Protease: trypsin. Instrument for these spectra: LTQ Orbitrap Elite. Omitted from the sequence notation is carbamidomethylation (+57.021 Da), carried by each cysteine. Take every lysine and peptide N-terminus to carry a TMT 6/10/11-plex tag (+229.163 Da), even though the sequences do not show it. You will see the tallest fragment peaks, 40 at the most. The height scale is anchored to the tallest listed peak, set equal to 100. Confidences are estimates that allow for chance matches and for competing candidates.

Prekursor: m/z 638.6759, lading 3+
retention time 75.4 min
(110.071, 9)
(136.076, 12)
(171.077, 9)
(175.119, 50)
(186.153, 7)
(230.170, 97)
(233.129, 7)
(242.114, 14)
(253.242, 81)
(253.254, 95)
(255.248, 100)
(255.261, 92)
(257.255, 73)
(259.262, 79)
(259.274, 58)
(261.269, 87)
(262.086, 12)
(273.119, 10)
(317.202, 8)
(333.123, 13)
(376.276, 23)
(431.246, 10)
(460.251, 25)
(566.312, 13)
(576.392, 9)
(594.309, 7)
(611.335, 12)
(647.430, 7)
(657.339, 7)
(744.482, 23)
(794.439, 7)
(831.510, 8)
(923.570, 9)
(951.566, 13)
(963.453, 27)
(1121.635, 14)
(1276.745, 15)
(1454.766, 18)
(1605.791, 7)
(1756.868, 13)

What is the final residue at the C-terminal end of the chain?
R, arginine.

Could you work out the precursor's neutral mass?
1913.006 Da = 3 × (m/z − 1.00728).

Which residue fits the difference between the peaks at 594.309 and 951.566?
A residue mass of 357.258, that of lysine (K) with a TMT 6/10/11-plex tag, matches the observed gap of 357.257.

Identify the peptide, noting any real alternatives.
SNYKPYQDAVDR
Conf.: 99%

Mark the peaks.
136.076 imm. Y; 175.119 y1; 230.170 whole tag; 273.119 y2-NH3; 317.202 b1; 431.246 b2; 460.251 y4; 566.312 a3; 594.309 b3; 923.570 a4; 951.566 b4; 963.453 y8; 1454.766 b8

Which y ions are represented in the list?
y1, y4 and y8.

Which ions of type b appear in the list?
b1, b2, b3, b4 and b8.